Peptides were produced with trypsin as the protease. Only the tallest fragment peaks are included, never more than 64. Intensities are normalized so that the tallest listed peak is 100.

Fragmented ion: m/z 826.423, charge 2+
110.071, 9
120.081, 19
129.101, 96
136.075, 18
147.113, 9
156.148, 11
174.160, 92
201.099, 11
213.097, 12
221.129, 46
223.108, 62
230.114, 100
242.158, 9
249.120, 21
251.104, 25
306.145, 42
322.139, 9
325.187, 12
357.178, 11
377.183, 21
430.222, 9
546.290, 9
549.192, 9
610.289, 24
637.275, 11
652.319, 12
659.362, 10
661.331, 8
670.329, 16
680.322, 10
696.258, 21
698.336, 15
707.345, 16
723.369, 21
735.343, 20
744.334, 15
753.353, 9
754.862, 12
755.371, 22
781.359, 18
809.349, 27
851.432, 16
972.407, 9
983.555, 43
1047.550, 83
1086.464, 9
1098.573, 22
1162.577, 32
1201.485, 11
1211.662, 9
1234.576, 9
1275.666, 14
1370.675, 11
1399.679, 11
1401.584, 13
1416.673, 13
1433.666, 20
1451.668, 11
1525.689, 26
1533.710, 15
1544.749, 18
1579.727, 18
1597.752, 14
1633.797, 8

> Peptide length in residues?
15 residues in total.

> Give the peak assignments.
- 120.081: immonium F
- 129.101: y1-H2O
- 147.113: y1
- 221.129: a2
- 249.120: b2
- 306.145: b3
- 325.187: internal PVQ
- 357.178: internal GALD
- 377.183: b4
- 546.290: y5-CH4SO
- 610.289: y5
- 723.369: y6
- 851.432: y7
- 983.555: y9-CH4SO
- 1047.550: y9
- 1098.573: y10-CH4SO
- 1162.577: y10
- 1211.662: y11-CH4SO
- 1275.666: y11

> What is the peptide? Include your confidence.
TFGALDPVQITQM[Oxidation]SK [0.99]

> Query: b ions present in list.
b2, b3 and b4.

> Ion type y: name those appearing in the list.
y1, y5, y6, y7, y9, y10 and y11.

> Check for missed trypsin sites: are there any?
No site was missed.